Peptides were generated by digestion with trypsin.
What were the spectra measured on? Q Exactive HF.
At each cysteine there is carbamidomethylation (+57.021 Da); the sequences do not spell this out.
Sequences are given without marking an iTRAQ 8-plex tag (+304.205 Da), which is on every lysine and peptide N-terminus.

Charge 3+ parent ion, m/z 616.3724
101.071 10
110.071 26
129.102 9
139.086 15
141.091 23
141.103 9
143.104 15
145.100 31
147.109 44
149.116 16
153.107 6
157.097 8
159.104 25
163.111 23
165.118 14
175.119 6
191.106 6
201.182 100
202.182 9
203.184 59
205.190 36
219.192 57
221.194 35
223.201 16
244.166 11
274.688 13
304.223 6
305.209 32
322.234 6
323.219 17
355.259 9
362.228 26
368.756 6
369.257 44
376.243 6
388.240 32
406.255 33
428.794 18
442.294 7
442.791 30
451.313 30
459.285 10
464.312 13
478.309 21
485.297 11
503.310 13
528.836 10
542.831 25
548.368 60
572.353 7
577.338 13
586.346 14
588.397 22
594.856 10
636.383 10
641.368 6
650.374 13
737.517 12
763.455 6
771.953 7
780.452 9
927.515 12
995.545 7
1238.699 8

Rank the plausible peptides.
- KFAESQPK 99%

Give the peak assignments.
immonium Q = 101.071, y2++ = 274.688, tag ion = 305.209, b1++ = 369.257, b2++ = 442.791, y1 = 451.313, b3++ = 478.309, b4++ = 542.831, y2 = 548.368, b5-H2O++ = 577.338, b5++ = 586.346, b6-H2O++ = 641.368, b6++ = 650.374, y4 = 763.455

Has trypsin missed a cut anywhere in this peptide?
The missed-cleavage count is 1, with no cut after K1.

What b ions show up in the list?
b1, b2, b3, b4, b5 and b6.